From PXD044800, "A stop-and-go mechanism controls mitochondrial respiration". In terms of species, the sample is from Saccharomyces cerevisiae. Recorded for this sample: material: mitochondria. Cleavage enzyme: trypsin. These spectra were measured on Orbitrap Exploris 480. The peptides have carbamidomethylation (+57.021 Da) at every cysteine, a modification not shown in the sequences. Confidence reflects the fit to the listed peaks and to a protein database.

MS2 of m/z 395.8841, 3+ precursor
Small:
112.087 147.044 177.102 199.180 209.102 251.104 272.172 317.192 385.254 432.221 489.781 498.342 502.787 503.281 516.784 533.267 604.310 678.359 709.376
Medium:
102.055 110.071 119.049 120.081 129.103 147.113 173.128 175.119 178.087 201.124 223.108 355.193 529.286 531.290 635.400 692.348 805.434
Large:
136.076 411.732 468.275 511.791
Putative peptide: YSILYNRTR (99%)
Modified residues: none
Elemental formula: C53H84N16O15
Calculated monoisotopic mass: 1184.6302 Da
Mass error: +0.2 ppm
Matched intensity: 76%
Cleavages seen: 5 of 8
Organism: Saccharomyces cerevisiae
Neutral mass: 1184.630 Da
Identified fragments: immonium Y 136.076; y8^2+ 511.791; y7^2+ 468.275; y6^2+ 411.732; y5-NH3 692.348; internal-SI-CO 173.128; y6-NH3 805.434; a2 223.108; y1 175.119; internal-SI 201.124; y5^2+ 355.193; y4-NH3 529.286; y5 709.376; b2 251.104; y8-NH3^2+ 503.281; immonium R-NH3 112.087; y8-H2O^2+ 502.787